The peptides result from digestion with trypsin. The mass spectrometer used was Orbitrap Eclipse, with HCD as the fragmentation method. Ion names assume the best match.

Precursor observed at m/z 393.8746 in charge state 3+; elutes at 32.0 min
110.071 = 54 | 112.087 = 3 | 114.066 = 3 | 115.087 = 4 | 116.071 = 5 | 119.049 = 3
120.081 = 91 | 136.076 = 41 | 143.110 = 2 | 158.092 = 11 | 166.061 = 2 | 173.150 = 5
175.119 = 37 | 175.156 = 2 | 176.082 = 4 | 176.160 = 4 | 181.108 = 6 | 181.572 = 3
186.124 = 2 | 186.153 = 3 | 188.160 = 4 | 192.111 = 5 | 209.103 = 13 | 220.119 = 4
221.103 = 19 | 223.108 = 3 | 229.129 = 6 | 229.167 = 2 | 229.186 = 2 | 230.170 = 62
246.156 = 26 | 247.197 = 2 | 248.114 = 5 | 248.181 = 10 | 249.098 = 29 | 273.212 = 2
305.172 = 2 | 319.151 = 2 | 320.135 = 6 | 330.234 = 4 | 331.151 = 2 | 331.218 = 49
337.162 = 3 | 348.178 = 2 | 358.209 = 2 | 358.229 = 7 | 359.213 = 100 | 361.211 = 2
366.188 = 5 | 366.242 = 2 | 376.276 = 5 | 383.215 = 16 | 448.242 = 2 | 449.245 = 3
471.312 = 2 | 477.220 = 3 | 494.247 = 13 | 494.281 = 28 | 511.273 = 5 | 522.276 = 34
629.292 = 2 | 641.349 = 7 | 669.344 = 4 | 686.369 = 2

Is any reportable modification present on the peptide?
Yes: a TMT 6/10/11-plex tag on the N-terminus.

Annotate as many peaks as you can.
359.213 b1, 120.081 immonium F, 230.170 intact tag, 110.071 immonium H, 331.218 a1, 136.076 immonium Y, 175.119 y1, 522.276 b2, 494.281 a2, 246.156 y2, 383.215 y3, 494.247 y4-NH3, 209.103 internal-HA, 158.092 y1-NH3, 641.349 a3, 229.129 y2-NH3, 181.108 internal-HA-CO, 511.273 y4, 366.188 y3-NH3, 192.111 y3++, 669.344 b3, 220.119 y5+++, 337.162 internal-QHA, 112.087 immonium R-NH3

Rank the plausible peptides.
1) [+229.1629]-EYFQHAR	99%